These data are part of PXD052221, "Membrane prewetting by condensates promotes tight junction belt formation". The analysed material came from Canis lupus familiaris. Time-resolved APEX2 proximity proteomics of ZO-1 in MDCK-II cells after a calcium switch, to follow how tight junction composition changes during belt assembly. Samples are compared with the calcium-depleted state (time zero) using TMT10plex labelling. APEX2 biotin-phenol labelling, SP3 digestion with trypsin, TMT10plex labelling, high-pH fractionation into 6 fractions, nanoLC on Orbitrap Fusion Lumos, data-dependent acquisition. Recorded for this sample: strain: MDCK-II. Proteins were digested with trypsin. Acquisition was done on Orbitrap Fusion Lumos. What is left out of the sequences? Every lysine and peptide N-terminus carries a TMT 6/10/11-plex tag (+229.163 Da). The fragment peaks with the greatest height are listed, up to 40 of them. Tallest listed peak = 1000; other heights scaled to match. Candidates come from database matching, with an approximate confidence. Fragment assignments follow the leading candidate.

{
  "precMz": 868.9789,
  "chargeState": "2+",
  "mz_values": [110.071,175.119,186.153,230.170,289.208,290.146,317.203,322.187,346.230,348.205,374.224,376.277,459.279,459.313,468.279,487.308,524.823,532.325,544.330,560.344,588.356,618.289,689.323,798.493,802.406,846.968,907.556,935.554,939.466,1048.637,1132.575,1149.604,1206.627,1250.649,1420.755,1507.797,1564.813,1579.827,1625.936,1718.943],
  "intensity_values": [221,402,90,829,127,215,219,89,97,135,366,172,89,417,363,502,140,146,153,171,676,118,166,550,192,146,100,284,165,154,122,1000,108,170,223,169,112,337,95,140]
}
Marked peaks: 175.119: y1 +R; 290.146: y2 +D; 618.289: y5 +AQE; 689.323: y6 +A; 802.406: y7 +L; 939.466: y8 +H; 1149.604: y10 +PL; 1250.649: y11 +T; 1420.755: y13 +GL; 317.203: b1 +S; 374.224: b2 +G; 487.308: b3 +L; 588.356: b4 +T; 798.493: b6 +PL; 935.554: b7 +H; 468.279: b7++; 1048.637: b8 +L; 524.823: b8++; 560.344: b9++ +A; 1132.575: y10-NH3; 459.279: b7-H2O++; 289.208: a1; 346.230: a2; 459.313: a3; 907.556: a7; 322.187: internal-HLA; 348.205: internal-PLH; 532.325: internal-PLHLA; 110.071: H immonium; 230.170: whole tag
Likeliest peptide: SGLTPLHLAAQEDR 99%
Mods: only the fixed ones | Formula: C72[13C]4H126N21[15N]O24 | Share of listed intensity explained: 85% | Observed mass: 1735.943 Da | Residues whose order the peaks leave open: P5-L6, A10-E12